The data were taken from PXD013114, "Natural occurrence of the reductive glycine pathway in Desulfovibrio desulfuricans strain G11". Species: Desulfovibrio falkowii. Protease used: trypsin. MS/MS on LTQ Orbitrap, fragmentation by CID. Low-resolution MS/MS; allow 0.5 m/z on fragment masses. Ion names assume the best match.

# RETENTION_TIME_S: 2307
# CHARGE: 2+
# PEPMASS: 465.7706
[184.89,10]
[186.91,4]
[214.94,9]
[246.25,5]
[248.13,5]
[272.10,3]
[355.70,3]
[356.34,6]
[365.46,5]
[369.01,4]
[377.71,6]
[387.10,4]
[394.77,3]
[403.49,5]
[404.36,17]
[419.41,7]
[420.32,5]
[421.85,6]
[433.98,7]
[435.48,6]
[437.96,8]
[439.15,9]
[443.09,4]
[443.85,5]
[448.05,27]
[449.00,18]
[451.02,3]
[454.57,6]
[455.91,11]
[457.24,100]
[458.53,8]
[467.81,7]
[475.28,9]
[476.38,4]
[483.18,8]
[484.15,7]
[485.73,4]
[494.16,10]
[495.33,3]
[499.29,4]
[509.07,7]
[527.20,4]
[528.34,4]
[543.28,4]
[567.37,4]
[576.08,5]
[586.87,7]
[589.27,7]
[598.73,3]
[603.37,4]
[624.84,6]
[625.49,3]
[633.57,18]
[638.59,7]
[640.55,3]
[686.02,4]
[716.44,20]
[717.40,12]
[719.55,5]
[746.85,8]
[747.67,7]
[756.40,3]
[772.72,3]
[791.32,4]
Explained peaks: 404.36 [y4] | 475.28 [y5] | 716.44 [y8] | 272.10 [b3] | 527.20 [b6] | 756.40 [b9] | 214.94 [b2 or y2-NH3] | 476.38 [y5 13C] | 717.40 [y8 13C]
Likeliest peptide: TLGALAATGR 0.98
PTMs: none
Elemental formula: C39H71N13O13
Monoisotopic mass: 929.5294 Da
Share of listed intensity explained: 16%
Bonds covered: 5 of 9
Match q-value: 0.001
Residues the ladder does not order: T1-L2, A4-L5, A7-G9